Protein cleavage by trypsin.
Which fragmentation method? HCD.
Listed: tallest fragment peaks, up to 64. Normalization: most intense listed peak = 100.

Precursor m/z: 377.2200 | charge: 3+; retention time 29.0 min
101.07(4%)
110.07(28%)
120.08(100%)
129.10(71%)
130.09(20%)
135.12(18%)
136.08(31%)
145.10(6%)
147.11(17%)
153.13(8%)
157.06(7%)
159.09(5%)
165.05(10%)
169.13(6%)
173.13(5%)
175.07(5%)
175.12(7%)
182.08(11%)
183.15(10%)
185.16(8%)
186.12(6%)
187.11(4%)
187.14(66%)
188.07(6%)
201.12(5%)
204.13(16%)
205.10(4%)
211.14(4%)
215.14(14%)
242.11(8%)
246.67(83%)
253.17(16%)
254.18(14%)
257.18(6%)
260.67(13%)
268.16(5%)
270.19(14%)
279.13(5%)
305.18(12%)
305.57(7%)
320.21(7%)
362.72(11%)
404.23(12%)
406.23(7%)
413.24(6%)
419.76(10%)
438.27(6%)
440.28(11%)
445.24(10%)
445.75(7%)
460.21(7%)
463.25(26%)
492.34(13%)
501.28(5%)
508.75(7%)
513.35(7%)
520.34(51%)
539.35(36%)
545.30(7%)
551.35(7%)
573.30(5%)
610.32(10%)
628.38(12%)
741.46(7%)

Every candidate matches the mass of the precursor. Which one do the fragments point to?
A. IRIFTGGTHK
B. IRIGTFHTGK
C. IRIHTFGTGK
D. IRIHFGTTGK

Candidate D: IRIHFGTTGK. b and y ions that find a matching peak: 2 for A, 5 for B, 8 for C and 11 for D.

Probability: 0.99
Peak annotations: y1 (147.11); y2 (204.13); y3 (305.18); y4 (406.23); y5 (463.25); y6 (610.32); b2 (270.19); b4 (520.34); b4++ (260.67); b6++ (362.72); b7++ (413.24); y1-H2O (129.10); y1-NH3 (130.09); y2-H2O (186.12); y2-NH3 (187.11); y5-H2O (445.24); b2-NH3 (253.17); b7-H2O++ (404.23); a4 (492.34); H immonium (110.07); F immonium (120.08)